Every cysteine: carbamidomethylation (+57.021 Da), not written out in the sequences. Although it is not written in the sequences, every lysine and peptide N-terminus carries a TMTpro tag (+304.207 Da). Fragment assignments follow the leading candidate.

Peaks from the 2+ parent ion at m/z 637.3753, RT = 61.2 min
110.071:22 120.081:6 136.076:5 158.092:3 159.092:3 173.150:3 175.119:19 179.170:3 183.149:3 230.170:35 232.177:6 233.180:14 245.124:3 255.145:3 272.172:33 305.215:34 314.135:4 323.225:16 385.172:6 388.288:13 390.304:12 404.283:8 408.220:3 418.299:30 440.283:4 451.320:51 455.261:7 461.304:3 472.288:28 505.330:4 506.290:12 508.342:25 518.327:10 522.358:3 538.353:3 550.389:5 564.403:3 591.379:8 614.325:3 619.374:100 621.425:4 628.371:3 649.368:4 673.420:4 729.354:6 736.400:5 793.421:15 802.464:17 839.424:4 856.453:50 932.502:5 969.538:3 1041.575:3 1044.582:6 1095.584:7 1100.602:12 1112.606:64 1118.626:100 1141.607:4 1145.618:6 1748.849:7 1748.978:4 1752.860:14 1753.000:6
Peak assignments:
y1-NH3 158.09
y1 175.12
y2-NH3 245.12
cleaved tag 305.22
a1 390.30
b1 418.30
y4-NH3 455.26
y4 472.29
parent-H2O 2+ 628.37
b4 673.42
b5 802.46
y8-NH3 839.42
y8 856.45
Candidate peptides:
  LPSAEPLSR [0.98]
Theoretical neutral mass: 1272.7362 Da
Explained intensity: 23%
Cleavages seen: 4 of 8
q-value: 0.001
Protein match: Similar to Sspn protein (Predicted) (Sspn, A6IN14)
Protein positions: 139-147
Species: Rattus norvegicus
Order not shown by the fragments: P2-A4, P6-S8

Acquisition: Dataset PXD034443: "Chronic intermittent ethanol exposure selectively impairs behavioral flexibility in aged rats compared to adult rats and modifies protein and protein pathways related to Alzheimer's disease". The origin of the sample is Rattus norvegicus. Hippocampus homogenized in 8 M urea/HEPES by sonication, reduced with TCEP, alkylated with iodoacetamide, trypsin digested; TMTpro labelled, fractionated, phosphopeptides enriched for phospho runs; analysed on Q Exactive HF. The sample: material: hippocampus; time: young adult (8 weeks old at start); tmt mix: ethanol gavage and water gavage rats; fraction: 2. For digestion, trypsin was used. Spectrometer: Q Exactive HF.